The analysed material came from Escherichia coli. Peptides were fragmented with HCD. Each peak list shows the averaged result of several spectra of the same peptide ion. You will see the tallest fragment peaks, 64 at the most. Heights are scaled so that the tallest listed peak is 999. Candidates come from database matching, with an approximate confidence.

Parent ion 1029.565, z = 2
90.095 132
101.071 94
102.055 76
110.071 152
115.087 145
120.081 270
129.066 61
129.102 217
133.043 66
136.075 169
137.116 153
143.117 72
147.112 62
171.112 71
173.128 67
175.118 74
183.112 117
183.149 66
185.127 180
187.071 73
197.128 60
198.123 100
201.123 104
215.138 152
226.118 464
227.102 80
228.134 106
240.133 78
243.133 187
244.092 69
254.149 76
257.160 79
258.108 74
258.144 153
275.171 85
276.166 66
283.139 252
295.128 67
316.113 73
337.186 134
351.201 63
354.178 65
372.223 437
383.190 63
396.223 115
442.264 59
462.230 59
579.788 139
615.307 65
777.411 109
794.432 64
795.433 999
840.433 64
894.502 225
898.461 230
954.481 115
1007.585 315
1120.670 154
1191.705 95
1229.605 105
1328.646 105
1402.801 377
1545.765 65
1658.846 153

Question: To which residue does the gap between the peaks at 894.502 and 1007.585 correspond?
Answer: Subtraction gives 113.083, which matches the residue mass of leucine or isoleucine (L/I) (113.084).

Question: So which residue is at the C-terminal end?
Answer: Arginine, written R.

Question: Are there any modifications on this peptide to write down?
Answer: Yes (a heavy SILAC label on R19).

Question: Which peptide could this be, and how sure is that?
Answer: LEEGLNPNAILVPQQGVTR[+10.0083]
Probability correct: 0.99

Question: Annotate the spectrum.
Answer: y7 (795.433) | y13 (1402.801) | y9 (1007.585) | int. PNA (283.139) | y8 (894.502) | b2 (243.133) | y1 (185.127) | y10 (1120.670) | int. GVT (258.144) | a2 (215.138) | int. PNAI (396.223) | y11 (1191.705) | Q immonium (101.071) | int. GVT-H2O (240.133) | E immonium (102.055) | int. EEG (316.113) | int. PQQ (354.178) | y4 (442.264)

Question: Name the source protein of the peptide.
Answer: Multidrug efflux pump subunit AcrA (acrA, P0AE06), residues 297 to 315.